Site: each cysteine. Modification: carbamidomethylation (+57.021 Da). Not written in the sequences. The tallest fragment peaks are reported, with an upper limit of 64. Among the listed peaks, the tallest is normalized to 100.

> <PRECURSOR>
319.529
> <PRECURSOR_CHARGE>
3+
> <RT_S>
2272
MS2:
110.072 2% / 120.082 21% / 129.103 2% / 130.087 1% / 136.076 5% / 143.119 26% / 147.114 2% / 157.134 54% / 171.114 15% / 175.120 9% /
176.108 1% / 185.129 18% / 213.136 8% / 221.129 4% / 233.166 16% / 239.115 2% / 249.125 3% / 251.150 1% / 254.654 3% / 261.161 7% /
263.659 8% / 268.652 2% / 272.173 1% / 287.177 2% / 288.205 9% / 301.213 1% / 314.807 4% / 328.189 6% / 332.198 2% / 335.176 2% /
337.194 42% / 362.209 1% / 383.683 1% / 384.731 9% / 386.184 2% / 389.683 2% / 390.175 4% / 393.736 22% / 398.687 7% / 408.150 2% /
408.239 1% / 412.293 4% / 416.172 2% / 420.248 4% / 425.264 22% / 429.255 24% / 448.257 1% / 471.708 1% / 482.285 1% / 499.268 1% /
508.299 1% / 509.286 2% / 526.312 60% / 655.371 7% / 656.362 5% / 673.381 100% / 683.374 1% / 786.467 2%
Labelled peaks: 110.072 -> imm(H), 120.082 -> imm(F), 143.119 -> a2, 157.134 -> internal AI-28, 171.114 -> b2, 175.120 -> y1, 185.129 -> internal AI, 213.136 -> y3^2, 221.129 -> internal FT-28, 233.166 -> internal IF-28, 239.115 -> internal TH, 249.125 -> internal FT, 251.150 -> internal HL, 254.654 -> y4-18^2, 261.161 -> internal IF, 263.659 -> y4^2, 288.205 -> y2, 328.189 -> y5-18^2, 332.198 -> internal AIF, 337.194 -> y5^2, 362.209 -> internal IFT, 384.731 -> y6-18^2, 386.184 -> internal FTH, 393.736 -> y6^2, 408.239 -> y3-17, 420.248 -> y7-18^2, 425.264 -> y3, 429.255 -> y7^2, 499.268 -> internal IFTH, 508.299 -> y4-18, 509.286 -> y4-17, 526.312 -> y4, 655.371 -> y5-18, 673.381 -> y5, 786.467 -> y6
Best hit: VAIFTHLR [99%]
PTMs: none
Molecular formula: C45H73N13O10
Share of listed intensity explained: 90%
Bonds covered: 7 of 7
Protein: Cytoplasmic dynein 1 heavy chain 1 (DYNC1H1, Q14204)
Protein's organism: Homo sapiens
Observed mass: 955.565 Da

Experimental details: The origin of the sample is Homo sapiens. Dissociation method: HCD.